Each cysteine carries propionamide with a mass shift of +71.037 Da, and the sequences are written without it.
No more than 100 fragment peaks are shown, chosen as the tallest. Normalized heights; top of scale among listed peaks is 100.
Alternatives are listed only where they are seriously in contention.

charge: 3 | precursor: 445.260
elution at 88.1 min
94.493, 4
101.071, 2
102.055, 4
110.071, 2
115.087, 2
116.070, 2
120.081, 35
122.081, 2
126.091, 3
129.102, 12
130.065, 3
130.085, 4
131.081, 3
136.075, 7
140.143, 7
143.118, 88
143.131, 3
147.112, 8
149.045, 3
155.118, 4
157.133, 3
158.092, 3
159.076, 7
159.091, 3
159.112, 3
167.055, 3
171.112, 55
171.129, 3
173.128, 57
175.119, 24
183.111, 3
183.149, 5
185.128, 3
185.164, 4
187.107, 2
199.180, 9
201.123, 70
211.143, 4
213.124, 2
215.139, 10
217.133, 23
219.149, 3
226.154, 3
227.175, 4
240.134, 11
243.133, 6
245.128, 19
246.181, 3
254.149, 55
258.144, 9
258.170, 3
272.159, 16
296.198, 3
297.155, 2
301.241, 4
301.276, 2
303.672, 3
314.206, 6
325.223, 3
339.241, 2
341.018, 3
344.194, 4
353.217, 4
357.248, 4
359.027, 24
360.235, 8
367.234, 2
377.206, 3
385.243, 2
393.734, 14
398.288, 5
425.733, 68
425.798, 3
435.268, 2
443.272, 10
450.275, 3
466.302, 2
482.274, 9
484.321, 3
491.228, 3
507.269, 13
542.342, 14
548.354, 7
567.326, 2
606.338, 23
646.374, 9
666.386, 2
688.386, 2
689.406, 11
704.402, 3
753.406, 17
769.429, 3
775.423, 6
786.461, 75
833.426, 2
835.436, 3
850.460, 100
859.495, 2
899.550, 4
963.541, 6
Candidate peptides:
1. VASLLPFVM(ox)GKR [firm, 99%]
Mods: oxidation on M9
Formula: C61H104N16O15S
Theoretical neutral mass: 1332.7588 Da
Backbone bonds with an ion: 9 of 11
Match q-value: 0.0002
Stretches of unproven order: V1-A2, G10-K11
Matched peaks: immonium F 120.081, internal AS-CO 131.081, a(2) 143.118, y(1)-NH3 158.092, internal AS 159.076, b(2) 171.112, internal SL-CO 173.128, y(1) 175.119, internal SL-H2O 183.111, internal LP-CO 183.149, internal LL-CO 199.180, internal SL 201.123, internal LP 211.143, internal PF-CO 217.133, internal LL 227.175, b(3)-H2O 240.134, internal PF 245.128, internal ASL-H2O 254.149, b(3) 258.144, internal ASL 272.159, internal SLL-H2O 296.198, y(5)²⁺ 303.672, internal SLL 314.206, internal PFV 344.194, b(4)-H2O 353.217, y(3) 360.235, y(6)²⁺ 377.206, internal ASLL 385.243, y(7)-CH4SO²⁺ 393.734, y(7)²⁺ 425.733, y(4)-CH4SO 443.272, y(8)-CH4SO²⁺ 450.275, b(5)-H2O 466.302, y(8)²⁺ 482.274, internal PFVM(ox) 491.228, y(4) 507.269, y(5)-CH4SO 542.342, y(5) 606.338, y(6)-CH4SO 689.406, y(6) 753.406, y(7)-CH4SO 786.461, y(7)-NH3 833.426, y(7) 850.460, y(8)-CH4SO 899.550, y(8) 963.541

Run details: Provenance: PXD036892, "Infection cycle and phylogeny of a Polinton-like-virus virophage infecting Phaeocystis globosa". Recorded for this sample: method: Q Exactive HF. Digestion enzyme: trypsin. Precursor fragmentation: HCD.